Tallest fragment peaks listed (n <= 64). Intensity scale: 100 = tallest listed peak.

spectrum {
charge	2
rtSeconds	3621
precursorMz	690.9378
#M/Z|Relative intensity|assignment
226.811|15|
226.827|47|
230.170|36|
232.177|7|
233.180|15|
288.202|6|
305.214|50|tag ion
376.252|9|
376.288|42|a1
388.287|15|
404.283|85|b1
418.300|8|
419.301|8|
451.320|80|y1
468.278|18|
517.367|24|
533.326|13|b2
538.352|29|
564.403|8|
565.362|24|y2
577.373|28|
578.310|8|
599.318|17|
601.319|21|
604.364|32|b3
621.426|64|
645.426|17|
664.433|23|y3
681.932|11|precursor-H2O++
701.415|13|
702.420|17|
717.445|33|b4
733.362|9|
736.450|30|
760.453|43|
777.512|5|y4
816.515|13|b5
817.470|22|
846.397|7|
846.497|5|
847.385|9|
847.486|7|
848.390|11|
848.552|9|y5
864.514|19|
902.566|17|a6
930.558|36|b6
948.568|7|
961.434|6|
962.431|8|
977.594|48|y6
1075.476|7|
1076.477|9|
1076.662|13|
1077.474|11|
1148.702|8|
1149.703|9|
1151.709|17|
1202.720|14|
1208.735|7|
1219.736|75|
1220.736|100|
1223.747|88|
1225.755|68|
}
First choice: [TMTpro]-VEAIVNK[TMTpro]
Reliability: 99%
Lower-ranked matches: none
Modified residues: a TMTpro tag on the N-terminus and a TMTpro tag on K7
Formula: C50[13C]14H111N11[15N]4O17
Precursor error: -1.7 ppm
Explained intensity: 33%
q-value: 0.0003
Observed mass: 1379.861 Da
Residues whose order the peaks leave open: none

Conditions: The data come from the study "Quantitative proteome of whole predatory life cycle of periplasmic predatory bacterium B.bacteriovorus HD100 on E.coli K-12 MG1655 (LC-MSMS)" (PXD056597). In terms of species, the sample is from Bdellovibrio bacteriovorus HD100. Sample conditions: strain: HD100 and K-12 MG1655; material: cell pellet; genotype: wild type; medium: Ca/HEPES buffer. Proteolytic enzyme: trypsin. Instrument used: Orbitrap Fusion Lumos.